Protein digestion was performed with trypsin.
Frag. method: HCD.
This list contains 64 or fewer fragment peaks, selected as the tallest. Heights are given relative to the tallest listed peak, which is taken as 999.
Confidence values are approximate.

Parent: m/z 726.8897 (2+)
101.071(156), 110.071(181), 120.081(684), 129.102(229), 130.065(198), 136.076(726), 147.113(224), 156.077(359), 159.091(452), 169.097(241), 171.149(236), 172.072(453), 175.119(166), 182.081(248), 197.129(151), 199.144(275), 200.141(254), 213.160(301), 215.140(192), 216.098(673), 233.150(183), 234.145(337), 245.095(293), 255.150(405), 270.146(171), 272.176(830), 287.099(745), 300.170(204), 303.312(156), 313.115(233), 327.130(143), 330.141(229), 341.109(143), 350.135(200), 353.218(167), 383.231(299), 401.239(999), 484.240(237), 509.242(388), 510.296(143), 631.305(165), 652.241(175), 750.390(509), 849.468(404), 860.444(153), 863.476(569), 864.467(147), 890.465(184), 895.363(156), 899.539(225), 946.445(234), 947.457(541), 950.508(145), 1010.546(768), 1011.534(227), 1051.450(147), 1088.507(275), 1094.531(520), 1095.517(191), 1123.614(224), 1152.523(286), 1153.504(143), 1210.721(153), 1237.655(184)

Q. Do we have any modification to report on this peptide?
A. Modifications to report: none.

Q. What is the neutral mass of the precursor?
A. 1451.765 Da, i.e. (m/z − 1.00728) × 2.

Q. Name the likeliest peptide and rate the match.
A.
1. NTNLFITNVFNR, probable, 90%

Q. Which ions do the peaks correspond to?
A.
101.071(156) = unknown, 110.071(181) = unknown, 120.081(684) = imm(F), 129.102(229) = unknown, 130.065(198) = unknown, 136.076(726) = unknown, 147.113(224) = unknown, 156.077(359) = unknown, 159.091(452) = unknown, 169.097(241) = unknown, 171.149(236) = unknown, 172.072(453) = unknown, 175.119(166) = y1, 182.081(248) = unknown, 197.129(151) = unknown, 199.144(275) = unknown, 200.141(254) = unknown, 213.160(301) = unknown, 215.140(192) = unknown, 216.098(673) = b2, 233.150(183) = unknown, 234.145(337) = unknown, 245.095(293) = unknown, 255.150(405) = unknown, 270.146(171) = unknown, 272.176(830) = unknown, 287.099(745) = unknown, 300.170(204) = unknown, 303.312(156) = unknown, 313.115(233) = b3-NH3, 327.130(143) = unknown, 330.141(229) = b3, 341.109(143) = unknown, 350.135(200) = unknown, 353.218(167) = unknown, 383.231(299) = unknown, 401.239(999) = unknown, 484.240(237) = unknown, 509.242(388) = unknown, 510.296(143) = unknown, 631.305(165) = unknown, 652.241(175) = unknown, 750.390(509) = y6, 849.468(404) = unknown, 860.444(153) = unknown, 863.476(569) = y7, 864.467(147) = unknown, 890.465(184) = unknown, 895.363(156) = unknown, 899.539(225) = unknown, 946.445(234) = unknown, 947.457(541) = unknown, 950.508(145) = unknown, 1010.546(768) = y8, 1011.534(227) = unknown, 1051.450(147) = unknown, 1088.507(275) = unknown, 1094.531(520) = unknown, 1095.517(191) = unknown, 1123.614(224) = y9, 1152.523(286) = unknown, 1153.504(143) = unknown, 1210.721(153) = unknown, 1237.655(184) = y10
Probable second peptide in the scan: GNDAFSDLFSYSK, charge 2, m/z 725.84; its peaks: 147.113 = y1, 172.072 = b2, 234.145 = y2, 287.099 = b3, 484.240 = y4, 631.305 = y5, 946.445 = y8